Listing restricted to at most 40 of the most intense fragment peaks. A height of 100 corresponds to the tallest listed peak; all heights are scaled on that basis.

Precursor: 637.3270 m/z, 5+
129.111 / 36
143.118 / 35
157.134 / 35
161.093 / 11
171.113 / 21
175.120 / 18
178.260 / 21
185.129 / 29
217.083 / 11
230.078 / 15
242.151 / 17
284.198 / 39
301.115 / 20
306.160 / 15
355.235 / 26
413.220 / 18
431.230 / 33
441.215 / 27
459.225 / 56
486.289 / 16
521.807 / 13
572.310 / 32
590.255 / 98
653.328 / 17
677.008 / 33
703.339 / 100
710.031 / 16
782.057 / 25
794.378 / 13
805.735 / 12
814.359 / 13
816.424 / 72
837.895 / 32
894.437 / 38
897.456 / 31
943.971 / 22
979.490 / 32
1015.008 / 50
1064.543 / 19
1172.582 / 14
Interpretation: GLLALANDASEVAAVLSHEMGHVTANHGIER
Match probability: 0.99
Molecular formula: C135H220N42O45S; Precursor mass error: +1.5 ppm; Matched intensity: 52%; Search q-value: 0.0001; Organism: Rhizobium etli; Precursor neutral mass: 3181.599 Da; Residues whose order the peaks leave open: G1-L2, L5-D8, S10-E11, H18-V23, T24-E30
Peak annotations:
a2: 143.118
internal LA-CO: 157.134
b2: 171.113
y1: 175.120
internal LA: 185.129
internal SE: 217.083
internal ND: 230.078
internal VAA: 242.151
b3: 284.198
internal AND: 301.115
b4: 355.235
y18 3+: 653.328
y19 3+: 677.008
y20 3+: 710.031
y22 3+: 782.057
y14 2+: 794.378
y23 3+: 805.735
y15 2+: 837.895
y16 2+: 894.437
y8: 897.456
y17 2+: 943.971
y18 2+: 979.490
y19 2+: 1015.008
y20 2+: 1064.543
y22 2+: 1172.582

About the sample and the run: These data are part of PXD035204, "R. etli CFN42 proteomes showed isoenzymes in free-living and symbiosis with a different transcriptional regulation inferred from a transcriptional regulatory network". The sample derives from Rhizobium etli CFN 42. Comparative proteomics of Rhizobium etli CFN42 grown free-living for 6 h in ammonium-succinate minimal medium versus bacteroids isolated from Phaseolus vulgaris nodules at 18 days post-inoculation. Protein profiles were used to identify condition-specific isoenzymes and to infer transcriptional regulatory networks for each state. Sample conditions: strain: CFN42; material: free-living cells; setting: free-living culture; time: 6 h growth; medium: minimal medium with ammonium chloride and succinate. Proteins were cut into peptides with trypsin. Spectra from LTQ, fragmentation method HCD.